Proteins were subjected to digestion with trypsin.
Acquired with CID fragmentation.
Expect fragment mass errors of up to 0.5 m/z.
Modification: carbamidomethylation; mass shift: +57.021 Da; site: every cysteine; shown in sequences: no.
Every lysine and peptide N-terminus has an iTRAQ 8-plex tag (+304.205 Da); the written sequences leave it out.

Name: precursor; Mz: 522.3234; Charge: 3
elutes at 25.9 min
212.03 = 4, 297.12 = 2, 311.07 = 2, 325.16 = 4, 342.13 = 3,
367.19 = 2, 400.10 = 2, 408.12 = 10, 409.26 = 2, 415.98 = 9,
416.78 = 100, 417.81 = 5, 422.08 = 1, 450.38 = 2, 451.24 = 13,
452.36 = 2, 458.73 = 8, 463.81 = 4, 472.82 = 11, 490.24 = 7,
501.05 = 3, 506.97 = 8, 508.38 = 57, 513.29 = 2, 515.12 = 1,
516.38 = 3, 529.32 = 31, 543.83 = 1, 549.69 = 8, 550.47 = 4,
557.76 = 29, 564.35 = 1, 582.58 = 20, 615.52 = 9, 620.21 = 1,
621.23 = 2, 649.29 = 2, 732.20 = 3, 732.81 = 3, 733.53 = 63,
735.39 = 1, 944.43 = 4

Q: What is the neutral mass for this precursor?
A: In daltons, 1563.948, from (m/z − 1.00728) × 3.

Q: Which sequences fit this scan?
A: SDLLPNIGK (confidence 99%)

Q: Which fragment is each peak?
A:
408.12: y5-NH3 2+ or y5-H2O 2+
415.98: b5 2+
416.78: y5 2+
451.24: y1
452.36: y1 isotope
463.81: b6-H2O 2+
472.82: b6 2+
508.38: y2
516.38: precursor-H2O 3+
529.32: b7 2+
557.76: b8 2+
621.23: y3
733.53: b4
735.39: y4
944.43: b6

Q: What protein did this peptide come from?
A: V-type proton ATPase subunit d (VMA6, P32366), residues 239 to 247.

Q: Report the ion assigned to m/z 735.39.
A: That peak, m/z 735.39, is y4: the last 4 residues (NIGK), charge 1+.

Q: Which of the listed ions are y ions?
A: y1, y2, y3, y4 and y5.

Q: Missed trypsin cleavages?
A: There are none.